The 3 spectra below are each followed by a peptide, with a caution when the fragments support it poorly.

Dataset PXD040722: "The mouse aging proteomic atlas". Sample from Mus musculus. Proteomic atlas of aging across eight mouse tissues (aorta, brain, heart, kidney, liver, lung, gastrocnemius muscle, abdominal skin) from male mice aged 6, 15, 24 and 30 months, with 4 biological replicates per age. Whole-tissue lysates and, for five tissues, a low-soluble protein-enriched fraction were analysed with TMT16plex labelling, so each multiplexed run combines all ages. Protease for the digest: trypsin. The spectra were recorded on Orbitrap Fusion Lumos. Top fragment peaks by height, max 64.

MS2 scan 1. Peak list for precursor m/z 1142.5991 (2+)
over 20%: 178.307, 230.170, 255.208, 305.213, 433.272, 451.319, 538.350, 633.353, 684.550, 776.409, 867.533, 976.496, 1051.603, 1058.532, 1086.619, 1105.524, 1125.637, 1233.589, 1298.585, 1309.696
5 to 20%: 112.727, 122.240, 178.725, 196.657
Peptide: [TMTpro]-QAEE[Methyl]AEEQANTNLSK[TMTpro]
Certainty: 90%
Alternative assignments: -
Order not shown by the fragments: A2-E3, A5-E6, A9-L13
Identified fragments: tag ion (305.21), b1 (433.27), y1 (451.32), y2 (538.35), b3 (633.35), b4 (776.41), b6 (976.50), y7 (1051.60), b7 (1105.52), b8 (1233.59)

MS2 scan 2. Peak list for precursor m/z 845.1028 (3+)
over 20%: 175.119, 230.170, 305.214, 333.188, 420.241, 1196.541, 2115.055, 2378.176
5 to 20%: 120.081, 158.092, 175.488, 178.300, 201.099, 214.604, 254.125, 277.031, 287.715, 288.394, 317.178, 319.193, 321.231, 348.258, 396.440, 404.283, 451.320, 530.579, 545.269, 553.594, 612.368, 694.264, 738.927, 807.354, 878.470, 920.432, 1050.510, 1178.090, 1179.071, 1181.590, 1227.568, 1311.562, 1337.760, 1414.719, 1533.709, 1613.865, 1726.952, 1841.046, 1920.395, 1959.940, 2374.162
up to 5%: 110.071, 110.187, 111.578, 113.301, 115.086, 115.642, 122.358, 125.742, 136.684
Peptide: [+304.2071]-N[+0.9840]LK[+304.2071]QEDFELLC[+45.9877]PDGTR
Certainty: 90%
Alternative assignments: -
Identified fragments: F immonium (120.08), y1-NH3 (158.09), y1 (175.12), tag ion (305.21), y3 (333.19), b1 (420.24), y5 (545.27), y6 (694.26), y7 (807.35), y8 (920.43), y10 (1196.54), y11 (1311.56), b6 (1337.76), b8 (1613.87), b9 (1726.95)

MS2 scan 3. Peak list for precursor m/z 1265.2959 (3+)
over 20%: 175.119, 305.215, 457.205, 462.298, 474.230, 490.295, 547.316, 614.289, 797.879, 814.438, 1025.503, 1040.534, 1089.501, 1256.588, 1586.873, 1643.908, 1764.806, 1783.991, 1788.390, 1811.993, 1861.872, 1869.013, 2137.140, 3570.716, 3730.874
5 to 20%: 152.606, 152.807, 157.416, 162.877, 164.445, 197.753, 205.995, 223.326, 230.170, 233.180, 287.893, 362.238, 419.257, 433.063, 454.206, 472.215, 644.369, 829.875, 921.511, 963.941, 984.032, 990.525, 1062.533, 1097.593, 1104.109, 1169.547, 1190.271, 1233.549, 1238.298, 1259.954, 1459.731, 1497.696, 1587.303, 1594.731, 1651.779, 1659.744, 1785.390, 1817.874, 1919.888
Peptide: [TMTpro]-GGAGPP[Oxidation]GPEGGK[TMTpro]GPAGPP[Oxidation]GP[Oxidation]PGASGSP[Oxidation]GLQGM[Oxidation]P[Oxidation]GER
Certainty: 20%
Alternative assignments: [TMTpro]-GGAGPP[Oxidation]GPEGGK[TMTpro]GPAGP[Oxidation]PGPP[Oxidation]GASGSP[Oxidation]GLQGM[Oxidation]P[Oxidation]GER (15%)
Positional isomers that this scan does not fully resolve.
Identified fragments for the first candidate: y1 (175.12), tag ion (305.22), b1 (362.24), b2 (419.26), y4-NH3 (457.21), a3 (462.30), y4 (474.23), b3 (490.30), b4 (547.32), y6-CH4SO (614.29), b5 (644.37), y17-CH4SO²⁺ (797.88), b7 (814.44), y17²⁺ (829.88), y10-CH4SO (1025.50), b9 (1040.53), y10 (1089.50), y12-CH4SO (1169.55), y12 (1233.55), y13-CH4SO (1256.59), b12 (1586.87), b31²⁺ (1587.30), b13 (1643.91), y19-CH4SO (1764.81), a15 (1783.99), b15 (1811.99), y20-CH4SO (1861.87), b16 (1869.01)